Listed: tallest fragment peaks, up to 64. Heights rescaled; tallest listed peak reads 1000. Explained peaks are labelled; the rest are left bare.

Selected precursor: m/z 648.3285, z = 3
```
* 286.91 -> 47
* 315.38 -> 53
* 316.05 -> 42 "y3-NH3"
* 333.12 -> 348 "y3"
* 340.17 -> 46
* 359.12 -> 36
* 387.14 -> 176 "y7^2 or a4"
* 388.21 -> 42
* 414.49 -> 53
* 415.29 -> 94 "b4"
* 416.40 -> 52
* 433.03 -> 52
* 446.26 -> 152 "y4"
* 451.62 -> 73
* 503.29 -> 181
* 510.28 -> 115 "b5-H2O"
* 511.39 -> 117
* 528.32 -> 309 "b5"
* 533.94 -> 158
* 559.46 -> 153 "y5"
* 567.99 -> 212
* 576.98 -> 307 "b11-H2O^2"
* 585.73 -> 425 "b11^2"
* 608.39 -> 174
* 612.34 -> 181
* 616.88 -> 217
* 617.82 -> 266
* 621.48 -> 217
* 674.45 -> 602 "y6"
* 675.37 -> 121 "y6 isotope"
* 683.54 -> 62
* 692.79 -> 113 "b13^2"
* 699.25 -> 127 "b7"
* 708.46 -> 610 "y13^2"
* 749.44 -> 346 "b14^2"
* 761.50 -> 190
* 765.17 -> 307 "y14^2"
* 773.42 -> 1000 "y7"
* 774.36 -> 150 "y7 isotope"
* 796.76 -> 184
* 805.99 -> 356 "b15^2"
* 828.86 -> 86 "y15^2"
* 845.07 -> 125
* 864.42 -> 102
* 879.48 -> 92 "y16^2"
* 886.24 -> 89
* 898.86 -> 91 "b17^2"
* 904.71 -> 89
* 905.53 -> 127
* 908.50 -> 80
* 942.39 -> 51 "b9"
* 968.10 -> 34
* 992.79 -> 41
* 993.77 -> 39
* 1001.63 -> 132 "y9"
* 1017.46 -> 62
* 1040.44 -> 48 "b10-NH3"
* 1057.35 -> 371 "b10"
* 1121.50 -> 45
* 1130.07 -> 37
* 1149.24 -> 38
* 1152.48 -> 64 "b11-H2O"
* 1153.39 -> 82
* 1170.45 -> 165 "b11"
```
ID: GQTQINGNEDIVDLLGEK, firm
PTMs: none | Mass error: -0.3 ppm | Share of listed intensity explained: 66% | Backbone bonds with an ion: 13 of 17 | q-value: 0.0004 | From protein: Methyl-accepting chemotaxis protein TlpC (tlpC, P39209) | Measured neutral mass: 1941.964 Da | Order taken from the database: G1-Q2, N6-G7, N8-E9, G16-E17

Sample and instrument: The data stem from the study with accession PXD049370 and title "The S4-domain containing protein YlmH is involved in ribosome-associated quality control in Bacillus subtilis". Species sampled: Bacillus subtilis subsp. subtilis str. 168. Sample conditions: strain: 168; material: cells; medium: LB; extract: anti-FLAG affinity pull-down, in-gel tryptic digest. Proteolysis: trypsin. Acquired on Q Exactive Plus. Fragment m/z values are accurate only to about 0.5.